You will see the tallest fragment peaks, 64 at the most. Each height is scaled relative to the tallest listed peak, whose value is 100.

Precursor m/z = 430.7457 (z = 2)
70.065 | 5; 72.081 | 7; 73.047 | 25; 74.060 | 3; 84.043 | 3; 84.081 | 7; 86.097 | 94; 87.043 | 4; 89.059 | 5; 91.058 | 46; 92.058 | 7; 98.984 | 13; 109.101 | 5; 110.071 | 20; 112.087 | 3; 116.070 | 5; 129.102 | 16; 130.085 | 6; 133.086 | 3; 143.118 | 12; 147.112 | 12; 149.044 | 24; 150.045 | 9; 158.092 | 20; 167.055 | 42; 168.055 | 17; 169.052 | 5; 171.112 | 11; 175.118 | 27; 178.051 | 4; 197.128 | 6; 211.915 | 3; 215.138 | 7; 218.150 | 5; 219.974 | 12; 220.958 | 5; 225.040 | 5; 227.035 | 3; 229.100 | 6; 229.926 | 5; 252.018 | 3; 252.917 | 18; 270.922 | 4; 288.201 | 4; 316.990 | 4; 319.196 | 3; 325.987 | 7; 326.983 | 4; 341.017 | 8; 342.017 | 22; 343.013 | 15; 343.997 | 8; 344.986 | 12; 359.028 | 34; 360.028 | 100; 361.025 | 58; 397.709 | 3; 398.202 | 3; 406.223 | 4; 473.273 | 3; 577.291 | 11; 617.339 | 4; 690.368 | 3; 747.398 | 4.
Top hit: LGLGNSTAK, 0.99
Molecular formula: C36H65N11O13; Monoisotopic mass: 859.4763 Da; Error: +0.6 ppm; Intensity explained: 22%; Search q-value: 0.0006; From protein: HECT-type E3 ubiquitin transferase (Herc1, E9PZP8); Location: 4217-4225; Precursor neutral mass: 859.477 Da
Peaks accounted for:
mz,ion
74.060,Imm-T
84.081,Imm-K-NH3
86.097,Imm-L/I
129.102,y1-H2O
130.085,y1-NH3
143.118,a2
147.112,y1
171.112,b2
218.150,y2
319.196,y3
406.223,y4
577.291,y6
690.368,y7
747.398,y8

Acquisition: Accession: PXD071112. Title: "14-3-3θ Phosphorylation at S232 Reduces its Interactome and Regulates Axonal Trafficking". The sample material stems from Mus musculus. Protease for the digest: trypsin. Recorded with HCD fragmentation (instrument: LTQ Orbitrap Velos).